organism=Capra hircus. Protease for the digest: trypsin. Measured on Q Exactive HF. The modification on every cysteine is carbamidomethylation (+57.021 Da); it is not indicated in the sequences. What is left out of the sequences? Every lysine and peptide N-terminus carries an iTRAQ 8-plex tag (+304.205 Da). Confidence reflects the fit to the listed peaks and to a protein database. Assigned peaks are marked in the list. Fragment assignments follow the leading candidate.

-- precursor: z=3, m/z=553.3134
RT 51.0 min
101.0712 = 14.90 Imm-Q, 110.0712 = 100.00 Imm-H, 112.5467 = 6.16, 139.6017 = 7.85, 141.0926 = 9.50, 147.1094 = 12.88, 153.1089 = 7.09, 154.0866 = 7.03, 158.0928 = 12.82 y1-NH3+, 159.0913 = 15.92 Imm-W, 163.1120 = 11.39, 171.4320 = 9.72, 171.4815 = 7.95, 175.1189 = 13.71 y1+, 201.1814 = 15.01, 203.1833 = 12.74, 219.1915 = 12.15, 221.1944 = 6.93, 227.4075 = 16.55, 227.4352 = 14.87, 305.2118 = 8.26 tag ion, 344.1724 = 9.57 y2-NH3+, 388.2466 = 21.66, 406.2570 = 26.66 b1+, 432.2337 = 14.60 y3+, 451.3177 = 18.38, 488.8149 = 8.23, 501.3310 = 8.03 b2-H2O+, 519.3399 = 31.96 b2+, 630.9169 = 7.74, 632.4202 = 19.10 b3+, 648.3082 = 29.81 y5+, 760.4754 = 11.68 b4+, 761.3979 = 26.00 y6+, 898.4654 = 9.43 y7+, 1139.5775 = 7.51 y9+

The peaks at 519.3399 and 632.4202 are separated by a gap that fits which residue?
With a residue mass of 113.0841, leucine or isoleucine (L/I) matches the gap of 113.0803.

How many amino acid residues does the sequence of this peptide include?
Residues: 11.

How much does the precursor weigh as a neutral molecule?
That works out to 1656.918 Da: (m/z − 1.00728) × 3.

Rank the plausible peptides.
1. TILQHLSEAWR | 0.99